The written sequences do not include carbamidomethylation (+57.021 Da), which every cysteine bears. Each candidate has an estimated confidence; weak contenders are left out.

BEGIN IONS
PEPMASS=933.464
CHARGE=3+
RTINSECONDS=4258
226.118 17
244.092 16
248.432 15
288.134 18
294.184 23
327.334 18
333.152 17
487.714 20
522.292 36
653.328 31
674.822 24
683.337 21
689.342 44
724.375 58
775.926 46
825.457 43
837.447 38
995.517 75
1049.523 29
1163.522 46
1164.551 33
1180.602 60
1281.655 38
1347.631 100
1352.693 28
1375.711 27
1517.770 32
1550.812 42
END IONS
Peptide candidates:
1) GFTFVHPFDDLAVATGQGTIAMDIFK (90%)
Molecular formula: C130H192N30O37S
Monoisotopic mass: 2797.3785 Da
Backbone bonds with an ion: 12 of 25
Precursor neutral mass: 2797.370 Da
Interpreted peaks:
1347.63: b12
995.52: y9
1180.60: y11
724.38: y6
1163.52: b10
689.34: b6
837.45: y7
1281.66: y12
522.29: y4
1517.77: b14
653.33: y5
1352.69: y13
294.18: y2
288.13: b3-H2O

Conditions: Species in the dataset: Anaerostipes caccae and Pseudoramibacter alactolyticus. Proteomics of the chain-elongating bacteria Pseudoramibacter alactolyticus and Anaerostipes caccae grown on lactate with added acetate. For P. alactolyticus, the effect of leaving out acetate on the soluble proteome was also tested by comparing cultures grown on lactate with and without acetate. Recorded for this sample: material: cells; time: mid-exponential phase. The sample was digested using trypsin. The measurements used Q Exactive as the mass spectrometer and HCD for fragmentation.